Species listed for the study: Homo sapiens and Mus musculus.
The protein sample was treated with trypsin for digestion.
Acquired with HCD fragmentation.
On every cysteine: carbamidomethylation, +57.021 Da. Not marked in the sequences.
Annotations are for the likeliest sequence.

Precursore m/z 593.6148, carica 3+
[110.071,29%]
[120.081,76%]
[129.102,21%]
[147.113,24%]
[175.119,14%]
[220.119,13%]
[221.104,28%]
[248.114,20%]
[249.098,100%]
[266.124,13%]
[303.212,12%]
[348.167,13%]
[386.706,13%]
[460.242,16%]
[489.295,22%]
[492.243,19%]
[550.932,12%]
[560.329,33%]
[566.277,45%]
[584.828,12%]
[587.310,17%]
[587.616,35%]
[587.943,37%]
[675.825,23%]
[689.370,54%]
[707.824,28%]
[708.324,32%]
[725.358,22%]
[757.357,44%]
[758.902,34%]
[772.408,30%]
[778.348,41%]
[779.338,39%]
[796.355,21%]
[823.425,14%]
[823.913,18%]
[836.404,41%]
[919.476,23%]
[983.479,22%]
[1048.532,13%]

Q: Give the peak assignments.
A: 110.071 is H immonium | 120.081 is F immonium | 129.102 is y1-18 | 147.113 is y1 | 248.114 is b2-18 | 249.098 is b2-17 | 266.124 is b2 | 303.212 is y2 | 348.167 is b3-17 | 460.242 is y7-64^2 | 489.295 is y3 | 492.243 is y7^2 | 560.329 is y4 | 587.616 is parent-18^3 | 587.943 is parent-17^3 | 675.825 is y12-64^2 | 689.370 is y5 | 707.824 is y12^2 | 708.324 is y12^2+i | 725.358 is y13-64^2 | 757.357 is y13^2 | 772.408 is y6-64 | 778.348 is b8-18 | 779.338 is b8-17 | 796.355 is b8 | 836.404 is y6 | 919.476 is y7-64 | 983.479 is y7

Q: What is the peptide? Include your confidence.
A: QHVGSSAEFM(ox)EAWRK (confidence 0.99)

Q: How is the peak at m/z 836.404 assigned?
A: m/z 836.404 is due to y6, that is, the last 6 residues (MEAWRK), charge 1+.

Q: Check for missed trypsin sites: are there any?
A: 1 found, after R14.

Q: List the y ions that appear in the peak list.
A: y1, y2, y3, y4, y5, y6, y7, y12 and y13.